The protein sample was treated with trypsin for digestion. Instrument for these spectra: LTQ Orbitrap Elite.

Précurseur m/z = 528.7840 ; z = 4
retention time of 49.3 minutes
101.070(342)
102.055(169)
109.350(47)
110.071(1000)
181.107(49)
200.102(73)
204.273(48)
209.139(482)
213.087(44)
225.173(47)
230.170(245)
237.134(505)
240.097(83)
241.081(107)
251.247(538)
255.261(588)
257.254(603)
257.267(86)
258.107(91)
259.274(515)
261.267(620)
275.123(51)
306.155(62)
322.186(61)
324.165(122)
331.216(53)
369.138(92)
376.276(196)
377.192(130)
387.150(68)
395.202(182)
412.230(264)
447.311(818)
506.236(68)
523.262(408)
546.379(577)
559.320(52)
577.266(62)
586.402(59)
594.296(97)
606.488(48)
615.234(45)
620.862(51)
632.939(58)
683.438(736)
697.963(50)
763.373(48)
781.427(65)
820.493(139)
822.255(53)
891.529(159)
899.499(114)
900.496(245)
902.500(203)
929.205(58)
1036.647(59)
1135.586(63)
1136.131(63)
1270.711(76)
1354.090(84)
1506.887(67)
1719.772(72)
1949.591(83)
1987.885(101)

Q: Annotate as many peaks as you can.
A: {"101.070": "imm. Q", "102.055": "imm. E", "110.071": "imm. H", "200.102": "internal-AQ", "209.139": "a2", "230.170": "tag ion", "237.134": "b2", "240.097": "internal-QE-H2O", "258.107": "internal-QE", "275.123": "internal-HH", "306.155": "b3-H2O", "322.186": "internal-LAH", "324.165": "b3", "369.138": "internal-QEE-H2O", "376.276": "y1", "377.192": "b4-H2O", "387.150": "internal-QEE", "395.202": "b4", "447.311": "y2", "506.236": "b5-NH3", "523.262": "b5", "546.379": "y3", "577.266": "b6-NH3", "594.296": "b6", "683.438": "y4", "820.493": "y5", "891.529": "y6"}

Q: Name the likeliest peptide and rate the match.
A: HVSAQAQEEQLAHHVAK[+229.1629] 0.99

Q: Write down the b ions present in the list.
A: b2, b3, b4, b5 and b6.

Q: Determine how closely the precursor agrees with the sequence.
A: Computed m/z 528.7841, giving -0.3 ppm error.

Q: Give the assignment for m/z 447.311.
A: Ion y2 is the peak at m/z 447.311: the last 2 residues (AK), charge 1+.